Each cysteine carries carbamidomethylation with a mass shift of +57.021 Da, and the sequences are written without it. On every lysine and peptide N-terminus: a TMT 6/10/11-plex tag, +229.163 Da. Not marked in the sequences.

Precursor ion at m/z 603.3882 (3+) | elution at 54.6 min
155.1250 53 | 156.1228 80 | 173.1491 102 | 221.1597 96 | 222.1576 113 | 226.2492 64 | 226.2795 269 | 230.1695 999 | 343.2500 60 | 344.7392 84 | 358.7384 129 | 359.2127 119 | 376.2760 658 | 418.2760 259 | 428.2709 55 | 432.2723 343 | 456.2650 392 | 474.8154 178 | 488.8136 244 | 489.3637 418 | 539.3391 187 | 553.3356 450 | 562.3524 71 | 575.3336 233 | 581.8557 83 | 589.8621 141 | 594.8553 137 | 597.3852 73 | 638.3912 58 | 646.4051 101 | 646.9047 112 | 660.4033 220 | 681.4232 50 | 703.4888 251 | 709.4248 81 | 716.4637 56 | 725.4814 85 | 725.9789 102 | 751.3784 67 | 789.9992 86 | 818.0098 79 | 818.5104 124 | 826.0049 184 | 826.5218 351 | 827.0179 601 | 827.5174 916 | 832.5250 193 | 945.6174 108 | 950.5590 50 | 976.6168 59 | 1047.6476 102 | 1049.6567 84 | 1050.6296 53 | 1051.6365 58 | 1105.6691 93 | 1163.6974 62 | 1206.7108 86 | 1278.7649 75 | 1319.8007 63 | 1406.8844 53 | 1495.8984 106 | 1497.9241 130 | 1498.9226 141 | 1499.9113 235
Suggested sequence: KEIFETLIK (0.90); alternatively KEFIETLIK (0.05)
Two adjacent residues could be the other way round.
Modified residues: only the fixed ones
Chemical formula: C77[13C]12H149N14[15N]3O21
Explained intensity: 37%
Bond coverage: 6 of 8
Residues the ladder does not order: K1-E2, I3-F4
Annotation (first sequence): 376.2760 y1 +K, 489.3637 y2 +I, 703.4888 y4 +TL, 832.5250 y5 +E, 716.4637 b2 +KE, 358.7384 b2^2+, 976.6168 b4 +IF, 488.8136 b4^2+, 1105.6691 b5 +E, 553.3356 b5^2+, 1206.7108 b6 +T, 1319.8007 b7 +L, 660.4033 b7^2+, 343.2500 y4-H2O^2+, 594.8553 b6-H2O^2+, 597.3852 precursor-H2O^3+, 230.1695 whole tag

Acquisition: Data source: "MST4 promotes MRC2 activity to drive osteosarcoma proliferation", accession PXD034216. The sample was taken from Homo sapiens. The sample: strain: SaOS-2; material: osteosarcoma cells; tmt mix: MST4 overexpression and empty vector control, three replicates each. The protease here was trypsin. The peptide ions were fragmented by HCD; the mass spectrometer was Orbitrap Fusion.